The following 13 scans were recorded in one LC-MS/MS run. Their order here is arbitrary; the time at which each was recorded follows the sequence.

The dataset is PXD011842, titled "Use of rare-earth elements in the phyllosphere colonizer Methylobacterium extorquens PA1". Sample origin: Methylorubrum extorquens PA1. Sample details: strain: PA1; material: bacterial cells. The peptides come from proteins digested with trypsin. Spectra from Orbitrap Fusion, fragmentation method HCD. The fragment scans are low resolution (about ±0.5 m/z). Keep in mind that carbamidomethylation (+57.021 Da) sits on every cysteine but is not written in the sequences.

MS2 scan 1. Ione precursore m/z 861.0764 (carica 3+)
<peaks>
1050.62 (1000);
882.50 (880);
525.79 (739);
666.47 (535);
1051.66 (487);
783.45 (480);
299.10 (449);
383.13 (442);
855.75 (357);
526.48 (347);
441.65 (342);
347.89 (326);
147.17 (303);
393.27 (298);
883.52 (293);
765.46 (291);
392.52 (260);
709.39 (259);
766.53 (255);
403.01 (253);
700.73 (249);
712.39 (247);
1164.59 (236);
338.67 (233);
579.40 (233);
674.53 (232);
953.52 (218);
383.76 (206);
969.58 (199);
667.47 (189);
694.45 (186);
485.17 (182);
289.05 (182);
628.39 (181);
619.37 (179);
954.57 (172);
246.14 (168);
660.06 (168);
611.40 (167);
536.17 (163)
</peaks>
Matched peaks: 147.17: y(1)+ +K; 246.14: y(2)+ +V; 393.27: y(3)+ +F; 579.40: y(4)+ +W; 666.47: y(5)+ +S; 765.46: y(6)+ +V; 953.52: y(8)+ +GM; 1050.62: y(9)+ +P; 525.79: y(9)++; 1164.59: y(10)+ +N; 299.10: b(3)+ +RAA; 611.40: b(7)+; 712.39: b(8)+ +T; 783.45: b(9)+ +A; 392.52: b(9)++; 882.50: b(10)+ +V; 441.65: b(10)++; 969.58: b(11)+ +S; 709.39: b(15)++; 694.45: b(8)-H2O+; 667.47: y(5)+ isotope; 883.52: b(10)+ isotope; 1051.66: y(9)+ isotope
Leading candidate: RAAPGGTTAVSCCGANPGMVSWFVK
Conf.: 0.99
Other possibilities: none
RT (min): 65.7

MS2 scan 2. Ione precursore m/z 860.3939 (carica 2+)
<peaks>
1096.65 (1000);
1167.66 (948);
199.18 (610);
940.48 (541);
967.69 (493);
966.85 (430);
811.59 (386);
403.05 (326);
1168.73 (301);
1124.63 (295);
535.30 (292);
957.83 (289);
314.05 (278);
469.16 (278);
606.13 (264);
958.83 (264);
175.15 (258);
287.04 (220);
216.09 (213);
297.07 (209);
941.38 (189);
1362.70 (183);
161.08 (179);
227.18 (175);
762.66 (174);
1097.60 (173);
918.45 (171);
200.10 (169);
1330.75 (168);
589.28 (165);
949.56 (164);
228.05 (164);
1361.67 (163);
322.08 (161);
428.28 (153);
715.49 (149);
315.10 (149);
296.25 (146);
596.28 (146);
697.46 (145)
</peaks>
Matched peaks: 175.15: y(1)+ +R; 469.16: y(3)+ +FF; 697.46: y(5)+ +EV; 811.59: y(6)+ +N; 940.48: y(7)+ +E; 1096.65: y(9)+ +GV; 1167.66: y(10)+ +A; 1330.75: y(11)+ +Y; 535.30: b(6)-H2O+; 606.13: b(7)-H2O+; 161.08: a(2)+; 596.28: a(7)+; 941.38: y(7)+ isotope; 1097.60: y(9)+ isotope; 1168.73: y(10)+ isotope
Leading candidate: GMGSGYAGVENEVFFR
Conf.: 0.99
Other possibilities: none
RT (min): 71.7

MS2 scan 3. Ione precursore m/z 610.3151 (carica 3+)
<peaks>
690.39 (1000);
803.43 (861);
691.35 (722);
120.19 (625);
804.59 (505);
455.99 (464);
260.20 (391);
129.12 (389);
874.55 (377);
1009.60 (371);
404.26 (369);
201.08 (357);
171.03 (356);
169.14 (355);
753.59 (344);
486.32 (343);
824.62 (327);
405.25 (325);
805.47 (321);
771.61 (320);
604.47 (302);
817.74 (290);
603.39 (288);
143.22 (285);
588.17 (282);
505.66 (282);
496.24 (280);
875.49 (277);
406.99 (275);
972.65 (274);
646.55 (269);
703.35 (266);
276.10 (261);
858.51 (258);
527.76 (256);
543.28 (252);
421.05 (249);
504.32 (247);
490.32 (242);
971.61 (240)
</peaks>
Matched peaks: 260.20: y(2)+ +IK; 490.32: y(4)+ +DD; 603.39: y(5)+ +L; 690.39: y(6)+ +S; 803.43: y(7)+ +I; 874.55: y(8)+ +A; 971.61: y(9)+ +P; 486.32: y(9)++; 171.03: b(2)+ +VA; 543.28: b(5)+ +EKD; 858.51: b(9)+; 129.12: y(1)-H2O+; 143.22: a(2)+; 604.47: prec-H2O+++; 804.59: y(7)+ isotope
Leading candidate: VAEKDGGNSPAISLDDIK
Conf.: 0.99
Other possibilities: none
RT (min): 47.2

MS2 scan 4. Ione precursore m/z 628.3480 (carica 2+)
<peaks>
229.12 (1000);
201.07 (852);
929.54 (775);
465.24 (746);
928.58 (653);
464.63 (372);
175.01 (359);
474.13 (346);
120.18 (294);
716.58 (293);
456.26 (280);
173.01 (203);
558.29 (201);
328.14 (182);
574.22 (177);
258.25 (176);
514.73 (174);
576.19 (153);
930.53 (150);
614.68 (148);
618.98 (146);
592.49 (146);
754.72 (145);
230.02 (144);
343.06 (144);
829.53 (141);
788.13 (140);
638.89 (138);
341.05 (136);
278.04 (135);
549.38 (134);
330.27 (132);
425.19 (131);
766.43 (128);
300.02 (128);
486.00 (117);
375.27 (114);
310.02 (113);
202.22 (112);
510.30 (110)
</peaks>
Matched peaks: 175.01: y(1)+ +R; 375.27: y(3)+ +SI; 474.13: y(4)+ +V; 716.58: y(6)+ +EI; 928.58: y(8)+ +PD; 465.24: y(8)++; 229.12: b(2)+ +DI; 328.14: b(3)+ +V; 425.19: b(4)+ +P; 310.02: b(3)-H2O+; 201.07: a(2)+; 300.02: a(3)+
Leading candidate: DIVPDEIVSIR
Conf.: 0.99
Other possibilities: none
RT (min): 76.9

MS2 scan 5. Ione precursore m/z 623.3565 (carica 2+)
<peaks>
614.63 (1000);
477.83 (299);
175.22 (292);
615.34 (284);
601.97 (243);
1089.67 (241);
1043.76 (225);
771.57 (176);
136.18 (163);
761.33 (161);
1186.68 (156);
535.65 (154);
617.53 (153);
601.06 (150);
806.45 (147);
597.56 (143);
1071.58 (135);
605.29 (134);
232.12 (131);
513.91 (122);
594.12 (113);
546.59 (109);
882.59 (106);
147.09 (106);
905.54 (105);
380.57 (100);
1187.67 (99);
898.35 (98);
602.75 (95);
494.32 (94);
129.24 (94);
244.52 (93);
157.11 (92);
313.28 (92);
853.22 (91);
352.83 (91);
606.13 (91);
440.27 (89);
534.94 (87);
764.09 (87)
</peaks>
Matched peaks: 175.22: y(1)+ +R; 806.45: y(7)+; 905.54: y(8)+ +V; 1089.67: y(10)+ +AI; 440.27: b(4)+; 771.57: b(7)+ +PYA; 1071.58: b(10)+ +NSV; 157.11: y(1)-H2O+; 129.24: a(1)+; 313.28: a(3)+; 614.63: prec-H2O++; 136.18: imm(Y)
Leading candidate: RAIVPYANSVR
Conf.: 0.99
Other possibilities: none
RT (min): 30.7

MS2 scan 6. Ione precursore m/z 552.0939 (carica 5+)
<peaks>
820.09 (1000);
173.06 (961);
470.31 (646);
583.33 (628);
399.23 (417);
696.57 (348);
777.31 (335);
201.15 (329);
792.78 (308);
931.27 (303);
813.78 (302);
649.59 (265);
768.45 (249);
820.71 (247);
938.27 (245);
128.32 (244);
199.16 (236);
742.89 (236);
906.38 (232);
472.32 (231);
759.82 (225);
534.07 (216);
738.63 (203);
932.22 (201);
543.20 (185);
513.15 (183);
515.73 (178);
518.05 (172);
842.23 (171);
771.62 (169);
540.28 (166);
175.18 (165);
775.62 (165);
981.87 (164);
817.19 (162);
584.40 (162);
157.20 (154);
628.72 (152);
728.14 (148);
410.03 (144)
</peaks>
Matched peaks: 175.18: y(1)+ +R; 399.23: y(3)+ +SH; 470.31: y(4)+ +A; 583.33: y(5)+ +L; 696.57: y(6)+ +L; 728.14: y(12)++; 792.78: y(13)++ +E; 842.23: y(14)++ +V; 906.38: y(15)++ +K; 738.63: y(18)+++ +CIE; 820.09: y(20)+++ +ED; 201.15: b(2)+ +VT; 981.87: b(16)++; 173.06: a(2)+; 584.40: y(5)+ isotope
Leading candidate: VTVEDCIEKVENRFELVLLASHR
Conf.: 0.99
Other possibilities: none
RT (min): 91.6

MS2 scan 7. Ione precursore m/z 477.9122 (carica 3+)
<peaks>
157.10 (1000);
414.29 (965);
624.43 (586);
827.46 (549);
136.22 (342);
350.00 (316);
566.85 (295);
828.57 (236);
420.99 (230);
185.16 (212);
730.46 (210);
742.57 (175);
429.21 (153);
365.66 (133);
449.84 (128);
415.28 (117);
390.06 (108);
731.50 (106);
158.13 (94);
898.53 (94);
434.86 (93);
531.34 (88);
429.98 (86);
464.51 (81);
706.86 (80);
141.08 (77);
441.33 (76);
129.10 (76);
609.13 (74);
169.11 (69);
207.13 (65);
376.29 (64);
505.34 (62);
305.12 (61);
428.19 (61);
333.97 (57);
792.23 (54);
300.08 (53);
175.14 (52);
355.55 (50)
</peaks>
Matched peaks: 175.14: y(1)+ +R; 505.34: y(4)+ +DSQ; 730.46: y(6)+ +PK; 365.66: y(6)++; 827.46: y(7)+ +P; 414.29: y(7)++; 898.53: y(8)+ +A; 449.84: y(8)++; 531.34: y(9)++ +Y; 566.85: y(10)++ +A; 624.43: y(11)++ +D; 185.16: b(2)+ +AI; 300.08: b(3)+ +D; 464.51: b(9)++; 157.10: y(1)-H2O+ or a(2)+; 136.22: imm(Y); 731.50: y(6)+ isotope; 828.57: y(7)+ isotope
Leading candidate: AIDAYAPPKDSQR
Conf.: 0.99
Other possibilities: none
RT (min): 23.9

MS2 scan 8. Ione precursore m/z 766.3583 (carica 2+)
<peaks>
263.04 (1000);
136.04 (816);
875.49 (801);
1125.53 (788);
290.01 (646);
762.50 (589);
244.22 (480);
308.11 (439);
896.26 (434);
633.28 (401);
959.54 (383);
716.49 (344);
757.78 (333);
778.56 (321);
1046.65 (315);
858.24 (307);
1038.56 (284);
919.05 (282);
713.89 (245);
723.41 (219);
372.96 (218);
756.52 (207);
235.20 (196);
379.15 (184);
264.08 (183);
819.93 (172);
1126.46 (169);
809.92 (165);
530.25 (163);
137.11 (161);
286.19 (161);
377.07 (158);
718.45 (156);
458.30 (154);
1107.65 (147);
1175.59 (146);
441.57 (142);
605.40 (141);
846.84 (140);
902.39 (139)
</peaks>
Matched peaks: 244.22: y(2)+ +PK; 633.28: y(6)+; 762.50: y(7)+ +E; 875.49: y(8)+ +L; 1038.56: y(9)+ +Y; 1125.53: y(10)+ +S; 308.11: b(3)+ +GSY; 372.96: y(7)-H2O++; 1107.65: y(10)-H2O+; 379.15: a(4)+; 757.78: prec-H2O++; 136.04: imm(Y); 1126.46: y(10)+ isotope
Leading candidate: GSYVSYLEGCTAPK
Conf.: 0.99
Other possibilities: none
RT (min): 57.1

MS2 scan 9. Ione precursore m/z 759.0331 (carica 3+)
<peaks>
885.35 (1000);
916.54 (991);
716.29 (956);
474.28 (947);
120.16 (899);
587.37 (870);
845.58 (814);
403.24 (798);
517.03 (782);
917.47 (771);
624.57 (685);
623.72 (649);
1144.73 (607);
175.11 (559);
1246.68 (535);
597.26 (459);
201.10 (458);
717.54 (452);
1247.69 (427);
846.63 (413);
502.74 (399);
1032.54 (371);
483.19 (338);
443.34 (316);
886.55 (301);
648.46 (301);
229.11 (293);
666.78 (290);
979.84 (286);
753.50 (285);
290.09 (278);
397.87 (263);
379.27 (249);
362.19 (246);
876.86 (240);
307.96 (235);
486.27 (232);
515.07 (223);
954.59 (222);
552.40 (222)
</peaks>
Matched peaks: 175.11: y(1)+ +R; 290.09: y(2)+ +D; 403.24: y(3)+ +I; 474.28: y(4)+ +A; 587.37: y(5)+ +L; 716.29: y(6)+ +E; 845.58: y(7)+ +E; 916.54: y(8)+ +A; 515.07: y(9)++ +I; 1144.73: y(10)+ +D; 483.19: b(3)+ +RYY; 597.26: b(5)+ +GG; 379.27: b(6)++ +C; 885.35: b(7)+ +Q; 443.34: b(7)++; 1032.54: b(8)+ +F; 517.03: b(8)++; 1246.68: b(10)+ +VD; 623.72: b(10)++; 120.16: imm(F); 846.63: y(7)+ isotope; 886.55: b(7)+ isotope; 1247.69: b(10)+ isotope
Leading candidate: RYYGGCQFVDIAEELAIDR
Conf.: 0.99
Other possibilities: none
RT (min): 84.6

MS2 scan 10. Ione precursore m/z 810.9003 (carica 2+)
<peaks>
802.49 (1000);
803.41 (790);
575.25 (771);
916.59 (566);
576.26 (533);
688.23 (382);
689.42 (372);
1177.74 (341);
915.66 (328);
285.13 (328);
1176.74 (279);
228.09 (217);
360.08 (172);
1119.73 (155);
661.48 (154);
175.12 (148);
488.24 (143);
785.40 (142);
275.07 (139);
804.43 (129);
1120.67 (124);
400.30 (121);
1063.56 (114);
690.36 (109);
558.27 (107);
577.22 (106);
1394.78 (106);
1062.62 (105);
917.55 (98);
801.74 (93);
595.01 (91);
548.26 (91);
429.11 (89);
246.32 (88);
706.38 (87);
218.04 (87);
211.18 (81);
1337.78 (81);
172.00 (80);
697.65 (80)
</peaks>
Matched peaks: 175.12: y(1)+ +R; 246.32: y(2)+ +A; 360.08: y(3)+ +N; 488.24: y(4)+ +Q; 575.25: y(5)+ +S; 688.23: y(6)+ +I; 802.49: y(7)+ +N; 915.66: y(8)+ +I; 1062.62: y(9)+ +F; 1119.73: y(10)+ +G; 1176.74: y(11)+ +G; 697.65: y(13)++ +GC; 228.09: b(2)+ +LN; 285.13: b(3)+ +G; 706.38: b(7)+; 558.27: y(5)-NH3+; 785.40: y(7)-NH3+; 211.18: b(2)-NH3+; 801.74: prec-H2O++; 1120.67: y(10)+ isotope
Leading candidate: LNGCGGFINISQNAR
Conf.: 0.99
Other possibilities: none
RT (min): 53.3

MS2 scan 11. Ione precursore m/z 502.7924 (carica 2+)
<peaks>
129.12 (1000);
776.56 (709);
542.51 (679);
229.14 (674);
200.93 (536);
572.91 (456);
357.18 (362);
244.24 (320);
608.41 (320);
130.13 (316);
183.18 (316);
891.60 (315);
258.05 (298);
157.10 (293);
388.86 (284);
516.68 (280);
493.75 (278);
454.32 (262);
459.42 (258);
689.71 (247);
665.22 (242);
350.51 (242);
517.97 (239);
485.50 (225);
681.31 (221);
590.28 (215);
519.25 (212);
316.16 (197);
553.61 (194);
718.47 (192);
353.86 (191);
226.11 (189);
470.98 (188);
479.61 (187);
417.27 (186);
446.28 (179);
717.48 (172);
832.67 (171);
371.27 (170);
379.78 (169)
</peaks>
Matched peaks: 244.24: y(2)+ +PK; 485.50: y(4)+ +LK; 542.51: y(5)+ +G; 689.71: y(6)+ +F; 776.56: y(7)+ +S; 388.86: y(7)++; 891.60: y(8)+ +D; 229.14: b(2)+ +LD; 316.16: b(3)+ +S; 129.12: y(1)-H2O+; 226.11: y(2)-H2O+; 446.28: y(8)++ or b(4)-NH3+; 493.75: prec-H2O++
Leading candidate: LDSFGLKPK
Conf.: 0.99
Other possibilities: none
RT (min): 32.9

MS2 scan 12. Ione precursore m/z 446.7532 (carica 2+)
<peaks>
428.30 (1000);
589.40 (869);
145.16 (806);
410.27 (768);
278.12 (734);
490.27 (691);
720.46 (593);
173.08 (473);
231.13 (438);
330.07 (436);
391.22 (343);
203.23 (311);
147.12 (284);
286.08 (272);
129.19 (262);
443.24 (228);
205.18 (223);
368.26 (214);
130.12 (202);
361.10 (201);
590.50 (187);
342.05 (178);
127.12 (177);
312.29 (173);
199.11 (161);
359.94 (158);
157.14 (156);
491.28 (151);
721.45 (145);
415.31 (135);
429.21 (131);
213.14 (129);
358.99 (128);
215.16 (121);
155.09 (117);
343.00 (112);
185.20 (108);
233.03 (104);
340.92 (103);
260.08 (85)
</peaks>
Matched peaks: 147.12: y(1)+ +K; 278.12: y(2)+ +M; 391.22: y(3)+ +I; 490.27: y(4)+ +V; 589.40: y(5)+ +V; 720.46: y(6)+ +M; 173.08: b(2)+ +AT; 129.19: y(1)-H2O+; 260.08: y(2)-H2O+; 155.09: b(2)-H2O+; 286.08: b(3)-H2O+; 145.16: a(2)+; 491.28: y(4)+ isotope; 590.50: y(5)+ isotope; 721.45: y(6)+ isotope
Leading candidate: ATMVVIMK
Conf.: 0.99
Other possibilities: none
RT (min): 45.1

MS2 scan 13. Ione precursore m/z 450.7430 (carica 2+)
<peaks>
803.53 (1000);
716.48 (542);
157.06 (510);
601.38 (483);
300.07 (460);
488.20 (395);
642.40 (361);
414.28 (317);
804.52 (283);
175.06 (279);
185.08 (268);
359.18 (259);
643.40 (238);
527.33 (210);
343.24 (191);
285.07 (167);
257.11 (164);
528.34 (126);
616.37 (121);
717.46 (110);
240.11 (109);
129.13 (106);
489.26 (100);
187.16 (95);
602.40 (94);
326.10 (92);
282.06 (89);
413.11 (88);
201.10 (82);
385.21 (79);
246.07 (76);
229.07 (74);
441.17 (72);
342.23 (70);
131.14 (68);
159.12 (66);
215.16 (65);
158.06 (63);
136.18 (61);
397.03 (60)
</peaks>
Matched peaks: 175.06: y(1)+ +R; 246.07: y(2)+ +A; 359.18: y(3)+ +I; 488.20: y(4)+ +E; 601.38: y(5)+ +I; 716.48: y(6)+ +D; 803.53: y(7)+ +S; 185.08: b(2)+ +PS; 300.07: b(3)+ +D; 413.11: b(4)+ +I; 229.07: y(2)-NH3+; 342.23: y(3)-NH3+; 282.06: b(3)-H2O+; 157.06: a(2)+; 385.21: a(4)+; 489.26: y(4)+ isotope; 602.40: y(5)+ isotope; 717.46: y(6)+ isotope; 804.52: y(7)+ isotope
Leading candidate: PSDIEIAR
Conf.: 0.99
Other possibilities: none
RT (min): 29.2